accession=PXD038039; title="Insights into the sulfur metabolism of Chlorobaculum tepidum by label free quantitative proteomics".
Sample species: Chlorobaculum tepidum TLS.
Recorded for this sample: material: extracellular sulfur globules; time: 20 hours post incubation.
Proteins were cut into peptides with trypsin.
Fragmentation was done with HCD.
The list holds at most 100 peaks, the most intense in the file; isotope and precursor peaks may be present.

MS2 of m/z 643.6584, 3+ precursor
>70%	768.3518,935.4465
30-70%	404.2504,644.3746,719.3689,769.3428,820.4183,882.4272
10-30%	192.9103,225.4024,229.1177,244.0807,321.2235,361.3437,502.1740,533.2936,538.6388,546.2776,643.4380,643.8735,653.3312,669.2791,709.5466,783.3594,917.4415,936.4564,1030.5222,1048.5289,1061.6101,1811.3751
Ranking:
1. VPLDNNDLIDTWEGTVK (prob. 0.99)
Calculated monoisotopic mass: 1927.9527 Da
Backbone bonds with an ion: 8 of 16
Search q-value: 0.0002
Observed mass: 1927.953 Da
Peak assignments: y8+ 935.45; b7+ 768.35; y6+ 719.37; y7+ 820.42; y4+ 404.25; y5+ 533.29; internal PLDNND 669.28; y8-H2O+ 917.44; y8+ iso1 936.46; y9+ 1048.53; y9-H2O+ 1030.52; internal LD 229.12; b6+ 653.33